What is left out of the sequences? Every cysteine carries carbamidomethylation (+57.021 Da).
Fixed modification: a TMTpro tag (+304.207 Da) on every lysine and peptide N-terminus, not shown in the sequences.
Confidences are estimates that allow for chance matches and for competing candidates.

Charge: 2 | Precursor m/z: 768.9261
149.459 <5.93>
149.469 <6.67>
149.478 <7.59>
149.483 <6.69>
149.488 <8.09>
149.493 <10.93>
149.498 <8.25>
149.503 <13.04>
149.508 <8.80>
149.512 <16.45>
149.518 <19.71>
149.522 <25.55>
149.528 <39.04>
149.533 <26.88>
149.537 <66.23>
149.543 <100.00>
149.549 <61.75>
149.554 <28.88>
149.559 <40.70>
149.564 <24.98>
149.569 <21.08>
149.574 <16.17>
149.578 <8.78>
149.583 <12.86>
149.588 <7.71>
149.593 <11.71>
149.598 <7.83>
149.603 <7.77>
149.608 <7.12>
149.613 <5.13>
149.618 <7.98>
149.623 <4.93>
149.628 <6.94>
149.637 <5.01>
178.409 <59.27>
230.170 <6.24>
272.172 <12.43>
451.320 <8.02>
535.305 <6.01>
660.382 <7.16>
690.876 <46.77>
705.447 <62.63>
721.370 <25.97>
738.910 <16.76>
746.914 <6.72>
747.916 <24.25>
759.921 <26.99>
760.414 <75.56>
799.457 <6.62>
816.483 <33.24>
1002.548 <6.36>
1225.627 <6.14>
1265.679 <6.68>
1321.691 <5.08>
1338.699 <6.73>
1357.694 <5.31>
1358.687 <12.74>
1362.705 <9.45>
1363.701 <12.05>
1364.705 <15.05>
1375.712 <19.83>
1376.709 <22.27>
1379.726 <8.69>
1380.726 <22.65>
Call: no reliable match
Measured neutral mass: 1535.838 Da

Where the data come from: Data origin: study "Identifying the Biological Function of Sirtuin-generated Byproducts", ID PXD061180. In terms of species, the sample is from Homo sapiens. HCT116 NP-40 lysates treated 30 min with 1 mM metabolite or water, heated 48-58 °C, soluble fraction pooled, SP3 trypsin/LysC digestion, TMTpro labelling, basic RP fractionation (12 fractions), nanoLC-MS/MS on Orbitrap Fusion Lumos, HCD MS2. Sample conditions: strain: HCT116; material: cell lysate; extract: soluble fraction after 48-58 °C heat gradient; multiplexed treatments: water control, O-acetyl-ADP-ribose, ADP-ribose, nicotinamide, NAD, AMP (1 mM each). Protease: trypsin. Instrument = Orbitrap Fusion Lumos; fragmentation = HCD.